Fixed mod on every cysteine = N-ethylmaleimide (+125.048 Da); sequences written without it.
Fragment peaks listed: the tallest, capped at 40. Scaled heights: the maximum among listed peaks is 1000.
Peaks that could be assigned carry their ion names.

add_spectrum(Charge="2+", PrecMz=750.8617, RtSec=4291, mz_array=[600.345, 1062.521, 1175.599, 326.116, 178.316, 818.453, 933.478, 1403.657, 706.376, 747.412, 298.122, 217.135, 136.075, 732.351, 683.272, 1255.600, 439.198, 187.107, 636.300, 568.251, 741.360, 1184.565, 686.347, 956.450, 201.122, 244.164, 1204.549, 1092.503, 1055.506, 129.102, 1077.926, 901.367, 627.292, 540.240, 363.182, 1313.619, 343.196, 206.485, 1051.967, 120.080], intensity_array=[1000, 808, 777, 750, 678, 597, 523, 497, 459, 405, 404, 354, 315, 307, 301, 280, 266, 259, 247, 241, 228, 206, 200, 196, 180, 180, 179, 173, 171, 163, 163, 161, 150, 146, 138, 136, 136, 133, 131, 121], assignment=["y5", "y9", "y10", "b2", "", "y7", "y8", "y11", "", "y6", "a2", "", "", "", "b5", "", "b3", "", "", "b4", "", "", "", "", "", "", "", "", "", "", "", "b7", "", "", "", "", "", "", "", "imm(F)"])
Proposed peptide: PCLEDAFPIQSR, 0.99
Modifications: only the fixed ones | Mass error: +0.7 ppm | Intensity explained: 54% | Backbone bonds with an ion: 7 of 11 | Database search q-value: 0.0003 | Precursor neutral mass: 1499.709 Da

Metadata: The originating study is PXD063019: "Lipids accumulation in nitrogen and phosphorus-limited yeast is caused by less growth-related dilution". Species in the dataset: Yarrowia lipolytica and Rhodotorula toruloides. Experimental condition: strain: IFO0880; material: cells; method: label-free data-dependent acquisition, Orbitrap Fusion Lumos. Proteolysis was carried out with trypsin. The method of fragmentation was HCD.